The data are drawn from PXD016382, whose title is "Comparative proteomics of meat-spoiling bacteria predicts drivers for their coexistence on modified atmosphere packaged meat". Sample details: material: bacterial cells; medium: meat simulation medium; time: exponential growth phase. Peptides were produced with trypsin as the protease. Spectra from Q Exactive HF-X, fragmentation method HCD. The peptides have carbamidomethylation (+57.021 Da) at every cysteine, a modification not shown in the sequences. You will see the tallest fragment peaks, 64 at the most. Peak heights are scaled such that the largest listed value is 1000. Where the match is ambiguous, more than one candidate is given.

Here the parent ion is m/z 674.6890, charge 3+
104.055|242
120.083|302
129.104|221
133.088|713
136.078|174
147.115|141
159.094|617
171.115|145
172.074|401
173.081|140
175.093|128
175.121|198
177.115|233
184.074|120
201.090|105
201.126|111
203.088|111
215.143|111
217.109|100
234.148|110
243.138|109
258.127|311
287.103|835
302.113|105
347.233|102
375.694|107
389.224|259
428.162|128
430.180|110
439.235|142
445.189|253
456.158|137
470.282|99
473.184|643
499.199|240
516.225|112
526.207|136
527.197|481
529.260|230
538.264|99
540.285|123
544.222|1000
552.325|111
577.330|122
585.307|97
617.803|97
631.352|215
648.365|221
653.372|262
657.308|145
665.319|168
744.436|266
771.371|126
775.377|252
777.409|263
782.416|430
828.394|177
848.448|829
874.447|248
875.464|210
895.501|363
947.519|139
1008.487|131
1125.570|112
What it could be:
1. MAN[+0.9840]KTDLVNSVAEATELSK (strong)
Chemical formula: C84H144N22O33S
Calculated mass: 2020.9987 Da
Precursor error: +23.0 ppm
Explained intensity: 23%
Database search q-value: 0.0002
From protein: HU family DNA-binding protein (hbs, A0A1D2JWY2)
Location: 1-19
Species: Brochothrix thermosphacta
Stretches of unproven order: M1-A2, N3-L7, N9-S10, T15-E16
Peak assignments: y8 = 848.448; y7 = 777.409; b7 = 775.377; b8 = 874.447; imm(M) = 104.055; b10-H2O++ = 529.260; y1-H2O = 129.104; y6 = 648.365; y1 = 147.115; y9 = 947.519; a2 = 175.093; y5 = 577.330; b2 = 203.088; y2 = 234.148; y3 = 347.233; b10++ = 538.264